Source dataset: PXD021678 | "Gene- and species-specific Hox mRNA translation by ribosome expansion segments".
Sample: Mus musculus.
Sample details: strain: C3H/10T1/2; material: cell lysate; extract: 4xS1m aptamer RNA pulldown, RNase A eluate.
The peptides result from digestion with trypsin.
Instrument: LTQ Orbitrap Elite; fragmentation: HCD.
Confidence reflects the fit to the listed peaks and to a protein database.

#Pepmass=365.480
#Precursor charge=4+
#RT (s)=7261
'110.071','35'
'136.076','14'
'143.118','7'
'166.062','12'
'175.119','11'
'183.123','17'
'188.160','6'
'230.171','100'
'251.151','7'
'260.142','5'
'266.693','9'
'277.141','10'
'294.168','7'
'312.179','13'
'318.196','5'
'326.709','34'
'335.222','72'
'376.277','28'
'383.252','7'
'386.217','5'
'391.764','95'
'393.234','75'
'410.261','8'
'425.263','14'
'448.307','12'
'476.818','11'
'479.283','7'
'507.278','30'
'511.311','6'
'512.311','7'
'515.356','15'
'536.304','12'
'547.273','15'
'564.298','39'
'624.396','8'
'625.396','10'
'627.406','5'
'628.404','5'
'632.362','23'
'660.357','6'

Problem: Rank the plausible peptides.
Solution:
1. [TMT6plex]-YNGLIHRK[TMT6plex] (prob. 99%)

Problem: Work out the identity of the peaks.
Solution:
110.071  Imm-H
136.076  Imm-Y
230.171  cleaved tag
251.151  int IH
266.693  y2 2+
294.168  int HR
326.709  y3-NH3 2+
335.222  y3 2+
376.277  y1
383.252  y4-NH3 2+
391.764  y4 2+
393.234  b1
448.307  y5 2+
476.818  y6 2+
479.283  a2
507.278  b2
515.356  y2-NH3
536.304  a3
547.273  b3-NH3
564.298  b3
660.357  b4-NH3

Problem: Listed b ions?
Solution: b1, b2 and b3.

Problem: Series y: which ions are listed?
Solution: y1, y2, y3, y4, y5 and y6.